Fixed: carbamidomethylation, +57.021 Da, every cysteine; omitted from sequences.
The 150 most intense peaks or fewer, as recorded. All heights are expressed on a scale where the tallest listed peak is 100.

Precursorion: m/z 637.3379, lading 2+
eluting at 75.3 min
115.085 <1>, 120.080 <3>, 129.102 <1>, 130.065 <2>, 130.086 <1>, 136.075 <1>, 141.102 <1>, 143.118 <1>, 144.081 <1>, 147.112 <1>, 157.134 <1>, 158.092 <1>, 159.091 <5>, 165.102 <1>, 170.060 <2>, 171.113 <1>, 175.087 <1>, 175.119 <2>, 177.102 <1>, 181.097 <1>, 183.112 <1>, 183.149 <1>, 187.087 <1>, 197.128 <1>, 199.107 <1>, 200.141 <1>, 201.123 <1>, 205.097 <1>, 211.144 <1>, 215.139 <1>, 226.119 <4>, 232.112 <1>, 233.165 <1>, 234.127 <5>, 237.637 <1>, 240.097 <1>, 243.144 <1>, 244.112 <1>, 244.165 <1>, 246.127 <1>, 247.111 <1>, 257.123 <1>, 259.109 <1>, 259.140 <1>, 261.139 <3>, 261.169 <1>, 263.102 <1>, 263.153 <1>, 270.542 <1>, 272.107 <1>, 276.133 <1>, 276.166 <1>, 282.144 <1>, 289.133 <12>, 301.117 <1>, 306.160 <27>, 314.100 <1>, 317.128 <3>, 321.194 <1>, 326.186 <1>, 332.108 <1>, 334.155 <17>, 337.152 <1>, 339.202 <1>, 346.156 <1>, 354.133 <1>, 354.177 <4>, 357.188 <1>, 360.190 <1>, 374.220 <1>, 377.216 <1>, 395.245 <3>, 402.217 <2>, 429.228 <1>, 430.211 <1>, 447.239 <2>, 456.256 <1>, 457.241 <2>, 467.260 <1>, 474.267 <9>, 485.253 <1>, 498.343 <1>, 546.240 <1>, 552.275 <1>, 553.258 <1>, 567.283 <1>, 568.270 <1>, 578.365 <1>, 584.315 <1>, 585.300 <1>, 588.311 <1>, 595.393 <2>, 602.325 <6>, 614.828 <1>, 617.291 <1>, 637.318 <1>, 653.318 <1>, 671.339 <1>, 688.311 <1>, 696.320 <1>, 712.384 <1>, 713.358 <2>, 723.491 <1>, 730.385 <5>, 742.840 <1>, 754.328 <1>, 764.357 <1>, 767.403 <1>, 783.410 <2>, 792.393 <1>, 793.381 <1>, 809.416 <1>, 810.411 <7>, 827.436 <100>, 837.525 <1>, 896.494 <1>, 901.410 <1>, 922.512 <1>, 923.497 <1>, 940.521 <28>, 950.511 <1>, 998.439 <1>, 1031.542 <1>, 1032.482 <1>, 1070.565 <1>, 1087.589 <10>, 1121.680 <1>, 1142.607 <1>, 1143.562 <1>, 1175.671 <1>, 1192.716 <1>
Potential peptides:
* WFLPQQPTTR (confidence 99%)
Share of listed intensity explained: 78% | Bond coverage: 9 of 9 | Source protein: Hemocyanin C-terminal domain-containing protein (g.21748, A0A1B6F5E8)
Annotation: F immonium 120.080, y1-NH3+ 158.092, W immonium 159.091, PT-CO internal 171.113, y1+ 175.119, PT-H2O internal 181.097, LP-CO internal 183.149, PT internal 199.107, LP internal 211.144, PQ internal 226.119, QQ internal 257.123, y2-NH3+ 259.140, y2+ 276.166, a2+ 306.160, b2+ 334.155, LPQ internal 339.202, PQQ internal 354.177, y3-NH3+ 360.190, y3+ 377.216, b3-H2O+ 429.228, b3+ 447.239, y4-H2O+ 456.256, y4-NH3+ 457.241, LPQQ internal 467.260, y4+ 474.267, PQQPT internal 552.275, y5-H2O+ 584.315, y5-NH3+ 585.300, y5+ 602.325, y6-NH3+ 713.358, y6+ 730.385, y7-NH3+ 810.411, y7+ 827.436, y8-H2O+ 922.512, y8-NH3+ 923.497, y8+ 940.521, y9-NH3+ 1070.565, y9+ 1087.589

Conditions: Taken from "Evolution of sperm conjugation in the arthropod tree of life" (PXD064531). Experimental condition: organism: Cuerna striata; material: spermatostyles (pooled from several males); extract: SDS-PAGE gel slice, in-gel tryptic digest; fraction: gel slice 2. Proteins were cut into peptides with trypsin. Recorded on Orbitrap Fusion Lumos.